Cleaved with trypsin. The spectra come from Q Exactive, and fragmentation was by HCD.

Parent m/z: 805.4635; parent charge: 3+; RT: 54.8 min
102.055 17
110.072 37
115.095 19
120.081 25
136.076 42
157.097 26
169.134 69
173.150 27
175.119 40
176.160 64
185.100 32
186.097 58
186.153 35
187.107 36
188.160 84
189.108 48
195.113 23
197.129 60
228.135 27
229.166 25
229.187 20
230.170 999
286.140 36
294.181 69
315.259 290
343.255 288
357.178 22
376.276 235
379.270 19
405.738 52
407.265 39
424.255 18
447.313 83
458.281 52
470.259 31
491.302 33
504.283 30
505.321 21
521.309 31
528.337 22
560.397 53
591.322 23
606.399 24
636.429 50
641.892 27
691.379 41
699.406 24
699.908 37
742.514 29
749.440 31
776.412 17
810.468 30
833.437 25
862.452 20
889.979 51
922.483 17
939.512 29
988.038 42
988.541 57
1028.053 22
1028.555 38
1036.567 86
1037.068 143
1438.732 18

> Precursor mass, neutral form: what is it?
2413.369 Da; that is (m/z − 1.00728) times 3.

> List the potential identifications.
[+229.1629]-LPPVLNLQELEEYRDK[+229.1629] - 0.99

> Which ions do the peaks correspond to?
tag ion	230.170
a1	315.259
b1	343.255
y1	376.276
y15^2 isotope	1037.068
y15^2	1036.567
int. PPV	294.181
y14^2 isotope	988.541
y4^2	405.738
y12^2	889.979
b4	636.429
y14^2	988.038
immonium Y	136.076
y15^3	691.379
int. PPVL	407.265
y15-NH3^2 isotope	1028.555
y2	491.302
int. PPVLN	521.309
y5^2	470.259
y4	810.468
y5	939.512
y11^2	833.437
y7^2	591.322
y15-NH3^2	1028.053
int. PVLN	424.255
y9	1438.732
immonium E	102.055
y10^2	776.412
y5-NH3	922.483